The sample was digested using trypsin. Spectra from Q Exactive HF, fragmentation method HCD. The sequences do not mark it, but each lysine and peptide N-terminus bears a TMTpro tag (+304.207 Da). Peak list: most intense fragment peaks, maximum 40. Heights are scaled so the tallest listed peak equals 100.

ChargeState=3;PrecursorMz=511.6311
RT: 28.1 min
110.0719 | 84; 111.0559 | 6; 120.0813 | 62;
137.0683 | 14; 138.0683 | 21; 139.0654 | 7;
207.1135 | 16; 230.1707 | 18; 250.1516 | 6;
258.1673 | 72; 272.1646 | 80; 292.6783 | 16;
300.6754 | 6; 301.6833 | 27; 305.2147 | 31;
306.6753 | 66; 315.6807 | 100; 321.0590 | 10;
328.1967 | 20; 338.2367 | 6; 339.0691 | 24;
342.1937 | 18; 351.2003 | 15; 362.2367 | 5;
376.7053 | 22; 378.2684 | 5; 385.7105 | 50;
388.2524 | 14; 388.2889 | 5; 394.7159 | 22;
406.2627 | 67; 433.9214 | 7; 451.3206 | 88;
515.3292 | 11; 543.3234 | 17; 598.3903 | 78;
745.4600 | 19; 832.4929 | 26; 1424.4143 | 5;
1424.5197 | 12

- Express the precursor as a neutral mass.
  1531.871 Da, where the mass equals 3 times (m/z − 1.00728).

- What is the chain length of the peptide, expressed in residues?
  Length: 8 residues.

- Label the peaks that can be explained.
  y1 +K = 451.3206; y2 +F = 598.3903; y3 +F = 745.4600; y4 +S = 832.4929; b1 +T = 406.2627; b2 +H = 543.3234; b2 2+ = 272.1646; b3 2+ +S = 315.6807; b4 2+ +A = 351.2003; b5 2+ +S = 394.7159; b3-H2O 2+ = 306.6753; b4-H2O 2+ = 342.1937; b5-H2O 2+ = 385.7105; a1 = 378.2684; a2 = 515.3292; H immonium = 110.0719; F immonium = 120.0813; whole tag = 305.2147

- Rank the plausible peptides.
  1) THSASFFK, near certain

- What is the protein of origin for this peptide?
  D-dopachrome decarboxylase (Ddt, O35215), residues 76 to 83; it is shared, with other genes numbering 1.

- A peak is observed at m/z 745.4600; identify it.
  The peak at m/z 745.4600 belongs to y3, i.e. the last 3 residues (FFK), charge 1+.

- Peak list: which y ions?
  y1, y2, y3 and y4.